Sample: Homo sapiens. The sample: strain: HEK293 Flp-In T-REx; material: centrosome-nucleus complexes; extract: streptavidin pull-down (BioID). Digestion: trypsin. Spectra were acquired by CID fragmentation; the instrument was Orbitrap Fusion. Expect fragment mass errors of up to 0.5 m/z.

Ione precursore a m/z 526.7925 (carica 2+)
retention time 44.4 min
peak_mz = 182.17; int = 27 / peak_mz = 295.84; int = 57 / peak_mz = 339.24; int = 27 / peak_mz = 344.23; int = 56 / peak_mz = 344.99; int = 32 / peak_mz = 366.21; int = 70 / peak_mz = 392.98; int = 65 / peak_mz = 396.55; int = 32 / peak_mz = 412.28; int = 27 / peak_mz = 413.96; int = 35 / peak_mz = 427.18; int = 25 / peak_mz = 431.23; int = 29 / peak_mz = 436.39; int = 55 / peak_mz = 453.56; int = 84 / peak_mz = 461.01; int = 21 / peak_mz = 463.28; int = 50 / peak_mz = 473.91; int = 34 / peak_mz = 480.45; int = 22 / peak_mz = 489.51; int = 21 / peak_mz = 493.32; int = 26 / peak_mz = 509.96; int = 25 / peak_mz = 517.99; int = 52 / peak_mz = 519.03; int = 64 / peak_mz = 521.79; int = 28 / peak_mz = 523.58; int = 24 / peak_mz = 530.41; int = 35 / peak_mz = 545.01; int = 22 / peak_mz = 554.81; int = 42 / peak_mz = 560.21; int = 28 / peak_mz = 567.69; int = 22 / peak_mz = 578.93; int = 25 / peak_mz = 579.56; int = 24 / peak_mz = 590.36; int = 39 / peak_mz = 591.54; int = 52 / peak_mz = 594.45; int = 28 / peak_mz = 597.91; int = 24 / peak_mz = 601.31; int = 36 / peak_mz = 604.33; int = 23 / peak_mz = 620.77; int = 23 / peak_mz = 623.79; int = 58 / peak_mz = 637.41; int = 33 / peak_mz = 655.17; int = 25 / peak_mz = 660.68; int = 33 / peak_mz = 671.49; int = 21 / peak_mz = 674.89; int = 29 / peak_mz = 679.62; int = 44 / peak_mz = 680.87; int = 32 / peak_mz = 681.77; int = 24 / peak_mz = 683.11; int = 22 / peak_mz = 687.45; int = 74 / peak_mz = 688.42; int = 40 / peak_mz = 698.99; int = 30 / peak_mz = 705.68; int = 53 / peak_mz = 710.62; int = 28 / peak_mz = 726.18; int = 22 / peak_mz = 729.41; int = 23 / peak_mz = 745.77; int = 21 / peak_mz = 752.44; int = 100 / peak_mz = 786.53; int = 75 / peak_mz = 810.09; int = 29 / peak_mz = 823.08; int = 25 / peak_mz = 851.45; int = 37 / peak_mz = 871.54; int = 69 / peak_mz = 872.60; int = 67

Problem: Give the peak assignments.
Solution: y1 +Y at 182.17, y3 +PS at 366.21, y4 +P at 463.28, y5 +P at 560.21, b3 +KPL at 339.24, b5 +GP at 493.32, b6 +P at 590.36, b7 +P at 687.45, b9 +PS at 871.54, prec-H2O(2+) at 517.99, b7 isotope at 688.42

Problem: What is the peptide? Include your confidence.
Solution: KPLGPPPPSY, probability 0.98

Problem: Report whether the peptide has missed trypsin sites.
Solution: No site was missed.

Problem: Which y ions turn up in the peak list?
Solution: y1, y3, y4 and y5.

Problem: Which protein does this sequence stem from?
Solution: E3 ubiquitin-protein ligase RBBP6 (RBBP6, Q7Z6E9), residues 150 to 159.

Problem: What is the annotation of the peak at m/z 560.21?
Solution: That peak, m/z 560.21, is y5: the last 5 residues (PPPSY), charge 1+.